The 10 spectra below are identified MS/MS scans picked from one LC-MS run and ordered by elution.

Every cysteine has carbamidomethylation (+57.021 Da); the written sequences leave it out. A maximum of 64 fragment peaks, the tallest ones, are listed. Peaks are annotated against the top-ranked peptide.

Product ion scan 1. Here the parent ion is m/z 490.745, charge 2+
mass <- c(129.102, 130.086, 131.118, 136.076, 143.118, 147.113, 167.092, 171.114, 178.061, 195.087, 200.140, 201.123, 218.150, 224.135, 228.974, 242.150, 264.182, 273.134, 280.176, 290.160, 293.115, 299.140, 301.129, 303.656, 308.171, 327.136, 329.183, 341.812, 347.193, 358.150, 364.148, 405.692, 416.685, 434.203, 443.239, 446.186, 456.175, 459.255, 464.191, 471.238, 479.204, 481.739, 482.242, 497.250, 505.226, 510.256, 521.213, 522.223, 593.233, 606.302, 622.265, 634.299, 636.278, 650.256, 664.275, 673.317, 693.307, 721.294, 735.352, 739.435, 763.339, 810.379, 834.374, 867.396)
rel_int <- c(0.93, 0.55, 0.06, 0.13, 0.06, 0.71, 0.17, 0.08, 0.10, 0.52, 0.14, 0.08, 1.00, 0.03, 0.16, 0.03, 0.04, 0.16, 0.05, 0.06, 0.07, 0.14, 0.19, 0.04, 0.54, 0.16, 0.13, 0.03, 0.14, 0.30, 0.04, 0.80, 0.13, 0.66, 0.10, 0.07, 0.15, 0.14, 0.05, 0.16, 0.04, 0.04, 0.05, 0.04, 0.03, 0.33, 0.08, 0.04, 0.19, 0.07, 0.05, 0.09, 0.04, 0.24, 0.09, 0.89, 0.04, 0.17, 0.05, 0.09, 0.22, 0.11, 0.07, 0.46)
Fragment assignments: 147.11: y1 +K; 218.15: y2 +A; 347.19: y3 +E; 510.26: y4 +Y; 673.32: y5 +Y; 810.38: y6 +H; 405.69: y6++; 867.40: y7 +G; 434.20: y7++; 171.11: b2 +IG; 308.17: b3 +H; 471.24: b4 +Y; 634.30: b5 +Y; 763.34: b6 +E; 834.37: b7 +A; 129.10: y1-H2O; 130.09: y1-NH3; 200.14: y2-H2O; 201.12: y2-NH3; 329.18: y3-H2O; 290.16: b3-H2O; 143.12: a2; 280.18: a3; 443.24: a4; 606.30: a5; 735.35: a6; 481.74: prec-H2O++; 167.09: internal-GH-CO; 195.09: internal-GH; 273.13: internal-HY-CO; 293.12: internal-YE; 299.14: internal-YY-CO; 301.13: internal-HY; 327.14: internal-YY; 358.15: internal-GHY; 364.15: internal-YEA; 456.18: internal-YYE; 464.19: internal-HYY; 521.21: internal-GHYY; 593.23: internal-HYYE; 136.08: imm(Y)
Hits:
- IGHYYEAK (confident, 99%)

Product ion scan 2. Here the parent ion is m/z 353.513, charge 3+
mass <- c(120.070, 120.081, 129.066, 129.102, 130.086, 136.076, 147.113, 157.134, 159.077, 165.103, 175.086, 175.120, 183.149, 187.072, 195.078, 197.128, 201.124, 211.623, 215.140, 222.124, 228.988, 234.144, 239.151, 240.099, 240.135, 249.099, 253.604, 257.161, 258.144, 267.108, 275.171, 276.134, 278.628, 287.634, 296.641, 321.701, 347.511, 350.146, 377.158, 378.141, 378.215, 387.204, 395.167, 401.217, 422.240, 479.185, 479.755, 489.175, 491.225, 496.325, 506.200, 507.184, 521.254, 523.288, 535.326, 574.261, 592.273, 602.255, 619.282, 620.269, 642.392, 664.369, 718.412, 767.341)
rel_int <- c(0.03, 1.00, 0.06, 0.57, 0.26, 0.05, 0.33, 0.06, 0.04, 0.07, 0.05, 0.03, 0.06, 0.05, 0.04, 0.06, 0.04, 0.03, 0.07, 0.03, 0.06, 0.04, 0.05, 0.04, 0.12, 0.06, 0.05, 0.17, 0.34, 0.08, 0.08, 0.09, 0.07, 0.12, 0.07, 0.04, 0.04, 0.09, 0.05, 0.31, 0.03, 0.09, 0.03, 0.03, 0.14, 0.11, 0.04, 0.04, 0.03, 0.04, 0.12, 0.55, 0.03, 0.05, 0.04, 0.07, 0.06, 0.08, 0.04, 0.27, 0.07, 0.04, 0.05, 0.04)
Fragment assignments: 147.11: y1 +K; 275.17: y2 +Q; 422.24: y3 +F; 211.62: y3++; 535.33: y4 +L; 664.37: y5 +E; 401.22: y6++ +H; 395.17: b3 +QEH; 129.10: y1-H2O; 130.09: y1-NH3; 257.16: y2-H2O; 258.14: y2-NH3; 240.10: b2-H2O; 377.16: b3-H2O; 378.14: b3-NH3; 506.20: b4-H2O; 507.18: b4-NH3; 253.60: b4-H2O++; 619.28: b5-H2O; 620.27: b5-NH3; 767.34: b6-NH3; 347.51: prec-H2O+++; 249.10: internal-EH-H2O; 267.11: internal-EH; 276.13: internal-FQ; 120.08: imm(F)
Hits:
- QEHELFQK (confident, 99%)

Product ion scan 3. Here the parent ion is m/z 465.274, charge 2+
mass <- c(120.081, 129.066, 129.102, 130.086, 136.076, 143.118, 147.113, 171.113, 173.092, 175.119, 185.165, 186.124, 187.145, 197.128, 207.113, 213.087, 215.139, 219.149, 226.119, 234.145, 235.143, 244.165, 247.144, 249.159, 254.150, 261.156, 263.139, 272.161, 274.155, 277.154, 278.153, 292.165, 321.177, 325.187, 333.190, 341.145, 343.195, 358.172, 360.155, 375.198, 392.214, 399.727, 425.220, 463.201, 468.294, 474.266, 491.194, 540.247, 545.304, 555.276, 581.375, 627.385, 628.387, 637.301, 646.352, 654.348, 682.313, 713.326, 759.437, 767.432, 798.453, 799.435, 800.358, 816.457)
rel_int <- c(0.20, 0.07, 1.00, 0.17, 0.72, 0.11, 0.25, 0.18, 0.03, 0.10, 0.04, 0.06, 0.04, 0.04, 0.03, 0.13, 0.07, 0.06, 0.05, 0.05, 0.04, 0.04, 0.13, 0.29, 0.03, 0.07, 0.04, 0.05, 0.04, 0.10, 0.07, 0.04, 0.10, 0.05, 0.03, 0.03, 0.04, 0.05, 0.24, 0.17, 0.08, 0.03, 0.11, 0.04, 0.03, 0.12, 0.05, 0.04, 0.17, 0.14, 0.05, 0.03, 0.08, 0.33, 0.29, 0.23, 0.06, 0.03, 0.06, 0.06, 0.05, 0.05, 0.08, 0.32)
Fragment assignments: 147.11: y1 +K; 261.16: y2 +N; 375.20: y3 +N; 474.27: y4 +V; 545.30: y5 +A; 646.35: y6 +T; 759.44: y7 +L; 816.46: y8 +G; 171.11: b2 +IG; 129.10: y1-H2O; 130.09: y1-NH3; 358.17: y3-NH3; 798.45: y8-H2O; 799.44: y8-NH3; 399.73: y8-H2O++; 143.12: a2; 254.15: internal-GLT-H2O; 272.16: internal-GLT; 343.20: internal-GLTA
Hits:
- IGLTAVNNK (confident, 99%)
Probably co-isolated: YLVYASSK (2+, m/z 465.75): 234.15: y2; 277.15: b2; 321.18: y3; 392.21: y4; 555.28: y5; 654.35: y6; 767.43: y7

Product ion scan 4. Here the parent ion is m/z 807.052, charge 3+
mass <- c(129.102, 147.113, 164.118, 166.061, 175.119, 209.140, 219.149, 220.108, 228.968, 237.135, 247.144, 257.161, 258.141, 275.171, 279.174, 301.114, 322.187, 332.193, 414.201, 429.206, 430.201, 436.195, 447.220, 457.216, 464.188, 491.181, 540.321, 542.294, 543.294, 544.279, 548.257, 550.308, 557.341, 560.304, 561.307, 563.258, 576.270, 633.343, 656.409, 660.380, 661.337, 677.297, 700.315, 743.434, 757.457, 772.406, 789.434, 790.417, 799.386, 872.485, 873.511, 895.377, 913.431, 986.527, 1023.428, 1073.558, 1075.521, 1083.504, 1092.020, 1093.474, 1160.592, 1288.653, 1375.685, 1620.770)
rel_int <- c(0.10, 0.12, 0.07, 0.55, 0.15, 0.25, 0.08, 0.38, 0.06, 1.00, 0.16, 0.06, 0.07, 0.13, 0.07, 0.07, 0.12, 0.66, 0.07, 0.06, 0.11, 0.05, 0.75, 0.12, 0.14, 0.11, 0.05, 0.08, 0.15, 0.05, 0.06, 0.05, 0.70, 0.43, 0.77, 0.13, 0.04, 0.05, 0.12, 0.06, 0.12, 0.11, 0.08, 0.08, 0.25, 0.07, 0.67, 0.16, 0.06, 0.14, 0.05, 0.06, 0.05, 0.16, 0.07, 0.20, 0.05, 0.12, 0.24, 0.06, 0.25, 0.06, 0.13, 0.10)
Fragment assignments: 175.12: y1 +R; 557.34: y5; 279.17: y5++; 656.41: y6 +V; 757.46: y7 +T; 872.49: y8 +D; 986.53: y9 +N; 1073.56: y10 +S; 1160.59: y11 +S; 1288.65: y12 +Q; 1375.69: y13 +S; 1620.77: y15 +NM; 1092.02: y20++; 237.14: b2 +VH; 563.26: b5 +PND; 700.32: b6 +H; 799.39: b7 +V; 913.43: b8 +N; 457.22: b8++; 1083.50: y20-NH3++; 209.14: a2; 464.19: internal-HPND; 677.30: internal-PNDHVN
Hits:
- VHPNDHVNMSQSSNDTVPTAIR (confident, 99%)

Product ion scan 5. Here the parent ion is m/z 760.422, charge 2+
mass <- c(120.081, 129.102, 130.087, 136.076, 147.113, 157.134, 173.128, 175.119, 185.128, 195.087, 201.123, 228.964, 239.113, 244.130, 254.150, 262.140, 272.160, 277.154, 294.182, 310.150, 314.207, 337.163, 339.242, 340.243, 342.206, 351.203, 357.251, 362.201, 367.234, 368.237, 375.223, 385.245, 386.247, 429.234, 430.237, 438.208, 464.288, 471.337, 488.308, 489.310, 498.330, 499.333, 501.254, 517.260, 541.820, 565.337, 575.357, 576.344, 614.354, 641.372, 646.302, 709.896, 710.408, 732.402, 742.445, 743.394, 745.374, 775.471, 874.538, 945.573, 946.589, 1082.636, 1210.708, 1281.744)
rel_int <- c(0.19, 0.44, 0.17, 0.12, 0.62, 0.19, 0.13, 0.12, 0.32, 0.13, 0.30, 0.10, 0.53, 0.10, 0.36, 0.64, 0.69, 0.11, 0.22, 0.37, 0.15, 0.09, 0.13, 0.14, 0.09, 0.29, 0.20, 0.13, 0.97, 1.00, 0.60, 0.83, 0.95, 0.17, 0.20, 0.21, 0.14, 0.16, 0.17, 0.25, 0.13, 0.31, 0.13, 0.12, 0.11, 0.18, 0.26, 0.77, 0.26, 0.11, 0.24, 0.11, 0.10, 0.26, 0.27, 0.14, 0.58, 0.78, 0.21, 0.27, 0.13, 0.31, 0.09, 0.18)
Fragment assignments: 147.11: y1 +K; 294.18: y2 +F; 351.20: y3 +G; 464.29: y4 +L; 565.34: y5 +T; 775.47: y7 +PI; 874.54: y8 +V; 945.57: y9 +A; 1082.64: y10 +H; 541.82: y10++; 1210.71: y11 +Q; 1281.74: y12 +A; 641.37: y12++; 709.90: y13++ +H; 239.11: b2 +TH; 310.15: b3 +A; 438.21: b4 +Q; 646.30: b6 +HA; 745.37: b7 +V; 129.10: y1-H2O; 130.09: y1-NH3; 277.15: y2-NH3; 254.15: internal-TLG-H2O; 272.16: internal-TLG; 337.16: internal-HAQ; 385.25: internal-ITLG; 120.08: imm(F)
Hits:
- THAQHAVPITLGFK (confident, 99%)

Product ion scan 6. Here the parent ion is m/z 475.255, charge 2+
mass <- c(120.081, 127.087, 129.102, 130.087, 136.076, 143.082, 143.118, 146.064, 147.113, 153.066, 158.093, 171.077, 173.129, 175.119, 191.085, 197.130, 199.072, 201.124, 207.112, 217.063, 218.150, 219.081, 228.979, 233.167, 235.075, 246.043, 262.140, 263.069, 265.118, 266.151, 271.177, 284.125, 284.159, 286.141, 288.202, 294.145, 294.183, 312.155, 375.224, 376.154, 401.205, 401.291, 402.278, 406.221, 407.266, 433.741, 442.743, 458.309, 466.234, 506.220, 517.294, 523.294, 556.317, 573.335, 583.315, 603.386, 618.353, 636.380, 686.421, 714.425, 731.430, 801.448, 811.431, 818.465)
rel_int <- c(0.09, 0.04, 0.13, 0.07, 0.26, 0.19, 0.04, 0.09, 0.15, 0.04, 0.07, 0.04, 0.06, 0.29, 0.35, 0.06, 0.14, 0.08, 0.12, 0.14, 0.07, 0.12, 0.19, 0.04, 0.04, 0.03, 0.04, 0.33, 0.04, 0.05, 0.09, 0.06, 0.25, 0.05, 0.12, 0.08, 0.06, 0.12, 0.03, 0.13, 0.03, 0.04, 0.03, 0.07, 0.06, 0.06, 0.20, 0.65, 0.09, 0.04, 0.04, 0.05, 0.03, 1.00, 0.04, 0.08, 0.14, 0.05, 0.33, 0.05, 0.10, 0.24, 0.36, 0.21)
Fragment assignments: 147.11: y1 +K; 218.15: y2 +A; 402.28: y4 +AL; 517.29: y5 +D; 618.35: y6 +T; 731.43: y7 +L; 818.47: y8 +S; 219.08: b2 +MS; 129.10: y1-H2O; 130.09: y1-NH3; 201.12: y2-NH3; 801.45: y8-NH3; 191.09: a2
Hits:
- MSLTDALAK (confident, 99%)

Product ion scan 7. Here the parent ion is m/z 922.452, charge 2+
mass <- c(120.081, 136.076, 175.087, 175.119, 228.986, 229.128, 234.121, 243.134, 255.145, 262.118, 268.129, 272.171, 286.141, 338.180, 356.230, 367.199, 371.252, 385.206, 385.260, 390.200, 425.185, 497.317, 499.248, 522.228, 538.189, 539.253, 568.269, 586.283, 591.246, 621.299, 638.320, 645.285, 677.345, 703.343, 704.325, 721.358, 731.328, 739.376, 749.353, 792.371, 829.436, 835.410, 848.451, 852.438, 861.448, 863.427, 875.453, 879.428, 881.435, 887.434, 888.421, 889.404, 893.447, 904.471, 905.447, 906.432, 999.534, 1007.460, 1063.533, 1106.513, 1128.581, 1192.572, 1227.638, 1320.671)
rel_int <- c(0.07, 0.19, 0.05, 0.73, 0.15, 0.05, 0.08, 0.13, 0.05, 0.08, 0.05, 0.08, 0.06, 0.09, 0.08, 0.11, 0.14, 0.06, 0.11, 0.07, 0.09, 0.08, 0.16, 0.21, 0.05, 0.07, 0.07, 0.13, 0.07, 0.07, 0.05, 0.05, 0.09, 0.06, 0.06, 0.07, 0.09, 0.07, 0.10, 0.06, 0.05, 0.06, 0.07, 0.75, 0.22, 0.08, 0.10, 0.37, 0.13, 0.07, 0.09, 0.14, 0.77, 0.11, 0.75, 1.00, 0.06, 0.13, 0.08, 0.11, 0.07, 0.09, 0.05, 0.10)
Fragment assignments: 677.35: y6; 792.37: y7 +D; 1007.46: y9 +SQ; 1106.51: y10 +V; 1320.67: y12 +TL; 262.12: b2 +NF; 425.19: b3 +Y; 721.36: b6-NH3; 234.12: a2; 120.08: imm(F); 136.08: imm(Y)
Hits:
- NFYVTLVSQDGREGMK (probable, 90%)

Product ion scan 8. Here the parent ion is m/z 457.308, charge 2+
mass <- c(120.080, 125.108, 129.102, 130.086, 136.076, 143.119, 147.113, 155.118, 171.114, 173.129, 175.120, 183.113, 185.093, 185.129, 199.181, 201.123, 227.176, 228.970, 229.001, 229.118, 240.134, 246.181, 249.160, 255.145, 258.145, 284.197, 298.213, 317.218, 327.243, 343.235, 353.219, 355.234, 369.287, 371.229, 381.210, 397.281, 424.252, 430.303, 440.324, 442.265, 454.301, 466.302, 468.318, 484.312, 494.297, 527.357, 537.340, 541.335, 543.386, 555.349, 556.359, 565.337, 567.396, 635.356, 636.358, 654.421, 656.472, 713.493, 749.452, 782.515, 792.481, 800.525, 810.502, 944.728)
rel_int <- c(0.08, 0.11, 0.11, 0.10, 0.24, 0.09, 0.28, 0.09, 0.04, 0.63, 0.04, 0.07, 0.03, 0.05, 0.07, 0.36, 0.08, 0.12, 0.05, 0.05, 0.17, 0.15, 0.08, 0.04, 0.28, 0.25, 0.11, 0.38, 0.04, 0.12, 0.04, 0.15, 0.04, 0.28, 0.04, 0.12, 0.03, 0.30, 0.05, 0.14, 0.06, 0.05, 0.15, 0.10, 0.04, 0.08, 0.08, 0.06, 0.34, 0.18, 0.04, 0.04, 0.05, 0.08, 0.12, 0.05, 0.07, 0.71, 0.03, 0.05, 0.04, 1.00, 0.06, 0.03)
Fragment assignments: 147.11: y1 +K; 246.18: y2 +V; 317.22: y3 +A; 430.30: y4 +I; 543.39: y5 +L; 656.47: y6 +L; 713.49: y7 +G; 800.53: y8 +S; 201.12: b2 +LS; 258.15: b3 +G; 371.23: b4 +L; 484.31: b5 +L; 129.10: y1-H2O; 130.09: y1-NH3; 782.52: y8-H2O; 183.11: b2-H2O; 240.13: b3-H2O; 353.22: b4-H2O; 466.30: b5-H2O; 173.13: a2; 343.24: a4; 143.12: internal-GL-CO; 171.11: internal-GL; 185.13: internal-IA; 199.18: internal-LL-CO; 227.18: internal-LL; 284.20: internal-GLL; 298.21: internal-LIA; 397.28: internal-GLLI
Hits:
- LSGLLIAVK (confident, 99%)

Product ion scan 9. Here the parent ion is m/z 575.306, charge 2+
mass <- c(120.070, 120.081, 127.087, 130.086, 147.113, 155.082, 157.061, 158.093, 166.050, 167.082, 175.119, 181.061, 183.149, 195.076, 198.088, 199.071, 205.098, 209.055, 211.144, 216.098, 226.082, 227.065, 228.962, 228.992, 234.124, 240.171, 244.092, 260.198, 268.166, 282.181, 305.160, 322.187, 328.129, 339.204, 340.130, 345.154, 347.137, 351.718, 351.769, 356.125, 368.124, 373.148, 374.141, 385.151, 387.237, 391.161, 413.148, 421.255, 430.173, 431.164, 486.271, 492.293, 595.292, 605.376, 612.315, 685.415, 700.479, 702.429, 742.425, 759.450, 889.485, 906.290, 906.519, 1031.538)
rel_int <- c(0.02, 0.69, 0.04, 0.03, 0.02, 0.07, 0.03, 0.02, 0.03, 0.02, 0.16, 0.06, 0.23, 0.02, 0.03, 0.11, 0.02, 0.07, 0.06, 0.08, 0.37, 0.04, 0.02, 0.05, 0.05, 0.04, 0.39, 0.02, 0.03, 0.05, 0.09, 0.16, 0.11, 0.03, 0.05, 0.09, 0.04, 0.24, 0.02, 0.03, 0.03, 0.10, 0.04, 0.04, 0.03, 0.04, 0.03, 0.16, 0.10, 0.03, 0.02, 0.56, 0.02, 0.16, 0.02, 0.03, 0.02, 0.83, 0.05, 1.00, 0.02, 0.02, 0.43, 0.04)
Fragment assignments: 175.12: y1 +R; 322.19: y2 +F; 421.26: y3 +V; 492.29: y4 +A; 605.38: y5 +I; 702.43: y6 +P; 351.72: y6++; 759.45: y7 +G; 906.52: y8 +F; 244.09: b2 +EN; 391.16: b3 +F; 158.09: y1-NH3; 305.16: y2-NH3; 742.43: y7-NH3; 889.49: y8-NH3; 226.08: b2-H2O; 227.07: b2-NH3; 373.15: b3-H2O; 430.17: b4-H2O; 216.10: a2; 127.09: internal-GP-CO; 155.08: internal-GP; 183.15: internal-PI-CO; 205.10: internal-FG; 211.14: internal-PI; 268.17: internal-GPI; 282.18: internal-PIA; 339.20: internal-GPIA; 120.08: imm(F)
Hits:
- ENFGPIAVFR (confident, 99%)

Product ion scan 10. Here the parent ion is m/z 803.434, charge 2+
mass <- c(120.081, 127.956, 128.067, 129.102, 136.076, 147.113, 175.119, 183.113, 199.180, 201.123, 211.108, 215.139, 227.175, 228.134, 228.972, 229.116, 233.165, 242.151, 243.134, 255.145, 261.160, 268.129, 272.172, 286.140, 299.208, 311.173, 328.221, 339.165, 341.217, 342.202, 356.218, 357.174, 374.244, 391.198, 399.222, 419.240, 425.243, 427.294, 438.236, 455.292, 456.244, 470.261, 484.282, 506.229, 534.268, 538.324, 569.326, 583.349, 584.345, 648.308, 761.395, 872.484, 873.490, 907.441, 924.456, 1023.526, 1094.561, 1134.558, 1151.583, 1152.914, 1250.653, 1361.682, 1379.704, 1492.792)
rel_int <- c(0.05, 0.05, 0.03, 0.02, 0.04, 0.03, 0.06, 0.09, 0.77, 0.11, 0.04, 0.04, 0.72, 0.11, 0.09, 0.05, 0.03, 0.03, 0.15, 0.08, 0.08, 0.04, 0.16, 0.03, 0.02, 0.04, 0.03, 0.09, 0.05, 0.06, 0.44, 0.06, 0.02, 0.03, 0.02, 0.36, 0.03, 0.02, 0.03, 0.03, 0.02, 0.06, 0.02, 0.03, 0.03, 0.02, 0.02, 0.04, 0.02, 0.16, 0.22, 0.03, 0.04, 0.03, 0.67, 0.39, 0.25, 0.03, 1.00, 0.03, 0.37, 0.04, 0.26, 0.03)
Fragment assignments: 175.12: y1 +R; 272.17: y2 +P; 419.24: y3 +F; 534.27: y4 +D; 648.31: y5 +N; 761.40: y6 +I; 924.46: y7 +Y; 1023.53: y8 +V; 1094.56: y9 +A; 1151.58: y10 +G; 1250.65: y11 +V; 1379.70: y12 +E; 1492.79: y13 +L; 227.18: b2 +LL; 356.22: b3 +E; 583.35: b6 +VGA; 255.15: y2-NH3; 1134.56: y10-NH3; 1361.68: y12-H2O; 199.18: a2; 328.22: a3; 201.12: internal-EV-CO; 211.11: internal-EV-H2O; 215.14: internal-LE-CO; 228.13: internal-IN; 229.12: internal-EV; 243.13: internal-LE; 268.13: internal-EVG-H2O; 286.14: internal-EVG; 342.20: internal-LEV; 357.17: internal-EVGA; 391.20: internal-YIN; 399.22: internal-LEVG; 120.08: imm(F); 136.08: imm(Y)
Hits:
- LLEVGAVYINDFPR (confident, 99%)

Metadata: Recorded for this sample: organism: Metallosphaera javensis and Candidatus Micrarchaeota ARM-1; material: whole cells; treatment: co-culture with symbiont ARM-1. The proteins had been digested by trypsin. The instrument was Orbitrap Exploris 480, and the fragmentation method was HCD.